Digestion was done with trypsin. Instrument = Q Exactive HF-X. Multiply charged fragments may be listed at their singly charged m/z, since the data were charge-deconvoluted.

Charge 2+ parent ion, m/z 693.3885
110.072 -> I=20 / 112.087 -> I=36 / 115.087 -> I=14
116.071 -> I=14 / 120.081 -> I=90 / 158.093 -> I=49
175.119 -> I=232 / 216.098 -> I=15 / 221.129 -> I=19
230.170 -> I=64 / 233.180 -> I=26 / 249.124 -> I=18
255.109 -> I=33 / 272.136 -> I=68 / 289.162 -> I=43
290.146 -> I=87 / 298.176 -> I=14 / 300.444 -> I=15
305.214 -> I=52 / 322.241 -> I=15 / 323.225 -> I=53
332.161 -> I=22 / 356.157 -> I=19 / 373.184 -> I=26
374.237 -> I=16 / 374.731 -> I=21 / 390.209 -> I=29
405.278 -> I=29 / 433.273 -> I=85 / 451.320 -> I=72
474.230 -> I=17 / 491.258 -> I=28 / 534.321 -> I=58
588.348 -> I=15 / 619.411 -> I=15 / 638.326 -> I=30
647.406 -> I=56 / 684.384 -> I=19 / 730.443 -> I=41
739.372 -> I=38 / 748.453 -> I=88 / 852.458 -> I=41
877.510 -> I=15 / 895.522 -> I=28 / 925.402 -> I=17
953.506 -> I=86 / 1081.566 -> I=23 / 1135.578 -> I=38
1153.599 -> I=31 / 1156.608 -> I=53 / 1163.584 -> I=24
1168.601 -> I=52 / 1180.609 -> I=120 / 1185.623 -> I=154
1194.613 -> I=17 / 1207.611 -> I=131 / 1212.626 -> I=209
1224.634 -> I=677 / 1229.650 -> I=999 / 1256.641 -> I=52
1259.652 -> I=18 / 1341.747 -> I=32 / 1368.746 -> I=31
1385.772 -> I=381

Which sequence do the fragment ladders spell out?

The precursor has m/z 693.3885 and charge 2+, which gives a neutral mass of 1384.762 Da.

Starting from water plus a proton (19.018), the y series reads from the C-terminus:
y1 175.119: +156.101 = R
y2 289.162: +114.043 = N
y3 390.209: +101.047 = T
y4 491.258: +101.049 = T
y5 638.326: +147.068 = F
y6 739.372: +101.046 = T
y7 852.458: +113.086 = L/I
y8 953.506: +101.048 = T
Step from the last y ion to MH+: 432.26 = Q with the terminal +304.21

b ladder, starting at 1.007 for a proton, read from the N-terminus:
b1 433.273: +432.266 = Q with the terminal +304.21
b2 534.321: +101.048 = T
b3 647.406: +113.085 = L/I
b4 748.453: +101.047 = T
b5 895.522: +147.069 = F

For the matched peptide, (+304.21)-QTLTFTTNR, the calculated mass is 1384.764 Da. The masses do not tell L from I, so that choice is not read from the ladders.

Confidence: 99%
Fragment annotation: {"1385.772": "precursor", "175.119": "y1", "120.081": "immonium F", "748.453": "b4", "953.506": "y8", "433.273": "b1", "272.136": "y2-NH3", "534.321": "b2", "647.406": "b3", "305.214": "intact tag", "158.093": "y1-NH3", "289.162": "y2", "730.443": "b4-H2O", "852.458": "y7", "739.372": "y6", "112.087": "immonium R-NH3", "638.326": "y5", "405.278": "a1", "390.209": "y3", "491.258": "y4", "895.522": "b5", "373.184": "y3-NH3", "684.384": "precursor-H2O 2+", "474.230": "y4-NH3", "619.411": "a3", "877.510": "b5-H2O"}